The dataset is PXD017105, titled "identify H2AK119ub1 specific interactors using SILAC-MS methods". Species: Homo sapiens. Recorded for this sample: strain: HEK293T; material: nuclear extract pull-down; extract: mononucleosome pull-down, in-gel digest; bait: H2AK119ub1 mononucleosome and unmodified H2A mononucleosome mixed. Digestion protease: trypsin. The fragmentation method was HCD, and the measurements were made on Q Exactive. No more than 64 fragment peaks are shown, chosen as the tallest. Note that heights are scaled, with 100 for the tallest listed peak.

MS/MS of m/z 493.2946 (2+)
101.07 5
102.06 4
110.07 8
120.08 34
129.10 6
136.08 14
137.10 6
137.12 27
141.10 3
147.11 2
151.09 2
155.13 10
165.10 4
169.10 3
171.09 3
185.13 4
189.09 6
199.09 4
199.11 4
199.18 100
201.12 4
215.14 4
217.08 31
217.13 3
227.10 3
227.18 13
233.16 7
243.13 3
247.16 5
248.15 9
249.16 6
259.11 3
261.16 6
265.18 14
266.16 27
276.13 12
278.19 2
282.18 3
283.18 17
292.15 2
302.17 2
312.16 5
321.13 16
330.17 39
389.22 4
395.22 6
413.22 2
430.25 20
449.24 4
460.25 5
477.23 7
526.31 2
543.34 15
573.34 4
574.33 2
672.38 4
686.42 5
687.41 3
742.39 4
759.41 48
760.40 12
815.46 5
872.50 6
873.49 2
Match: LISELFQK[Label:13C(6)15N(2)]
Confidence: 0.99
Runners-up: none found
Mods: a heavy SILAC label on K8
Elemental formula: C40[13C]6H76N8[15N]2O13
Monoisotopic mass: 984.5735 Da
Precursor mass error: +1.1 ppm
Bonds covered: 7 of 7
From protein: Protein polybromo-1 (PBRM1, Q86U86)
Residues: 203-210
Neutral mass: 984.575 Da
Residues whose order the peaks leave open: none
Assigned peaks: 101.07 (immonium Q); 102.06 (immonium E); 120.08 (immonium F); 137.12 (y1-H2O); 155.13 (y1); 189.09 (internal SE-CO); 199.18 (a2); 201.12 (internal IS); 215.14 (internal EL-CO); 217.08 (internal SE); 227.18 (b2); 233.16 (internal LF-CO); 243.13 (internal EL); 261.16 (internal LF); 265.18 (y2-H2O); 266.16 (y2-NH3); 276.13 (internal FQ); 283.18 (y2); 312.16 (internal ISE-H2O); 330.17 (internal ISE); 389.22 (internal LFQ); 413.22 (y3-NH3); 430.25 (y3); 477.23 (internal SELF); 526.31 (y4-NH3); 543.34 (y4); 672.38 (y5); 742.39 (y6-NH3); 759.41 (y6); 872.50 (y7)